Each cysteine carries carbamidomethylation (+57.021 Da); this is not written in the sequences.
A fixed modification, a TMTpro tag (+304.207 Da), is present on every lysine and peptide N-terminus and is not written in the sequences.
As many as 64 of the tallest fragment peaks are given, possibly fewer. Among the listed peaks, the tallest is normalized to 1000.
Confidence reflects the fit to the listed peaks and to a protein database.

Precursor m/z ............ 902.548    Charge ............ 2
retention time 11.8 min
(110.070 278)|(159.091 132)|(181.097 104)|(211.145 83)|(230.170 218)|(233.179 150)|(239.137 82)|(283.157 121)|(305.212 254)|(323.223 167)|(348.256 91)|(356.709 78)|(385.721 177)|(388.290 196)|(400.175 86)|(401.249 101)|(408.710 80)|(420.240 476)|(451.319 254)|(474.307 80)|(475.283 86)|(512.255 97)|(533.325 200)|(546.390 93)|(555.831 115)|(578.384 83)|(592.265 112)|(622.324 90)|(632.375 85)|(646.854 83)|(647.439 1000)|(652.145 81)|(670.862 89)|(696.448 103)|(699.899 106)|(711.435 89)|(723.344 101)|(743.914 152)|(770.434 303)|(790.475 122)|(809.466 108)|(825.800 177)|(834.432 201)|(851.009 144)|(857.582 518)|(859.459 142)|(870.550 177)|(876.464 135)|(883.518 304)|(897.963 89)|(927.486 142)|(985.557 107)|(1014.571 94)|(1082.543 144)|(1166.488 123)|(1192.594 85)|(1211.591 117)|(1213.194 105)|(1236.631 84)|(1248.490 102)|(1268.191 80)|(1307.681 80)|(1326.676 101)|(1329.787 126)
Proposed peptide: DLGPM[Oxidation]IPLPVK - 99%
Modifications: oxidation on M5
Chemical formula: C71[13C]14H144N14[15N]4O21S
Protein's organism: Homo sapiens
Fragment ions:
| m/z | ion |
|---|---|
| 305.21 | whole tag |
| 420.24 | b1+ |
| 451.32 | y1+ |
| 533.33 | b2+ |
| 647.44 | y3+ |
| 770.43 | b5-CH4SO+ |
| 834.43 | b5+ |
| 857.58 | y5+ |
| 870.55 | parent-CH4SO++ |
| 883.52 | b6-CH4SO+ |

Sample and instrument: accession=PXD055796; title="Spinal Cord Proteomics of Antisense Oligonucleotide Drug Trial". The analysed material came from Homo sapiens. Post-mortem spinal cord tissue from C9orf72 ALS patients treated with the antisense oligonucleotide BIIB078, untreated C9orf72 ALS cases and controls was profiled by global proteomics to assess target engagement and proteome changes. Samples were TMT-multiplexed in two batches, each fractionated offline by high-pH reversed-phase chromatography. Experimental condition: run type: fraction series; material: spinal cord tissue; extract: high-pH reversed-phase peptide fraction; fraction: 28. For digestion, trypsin was used. MS2 spectra: HCD, acquired on Orbitrap Astral.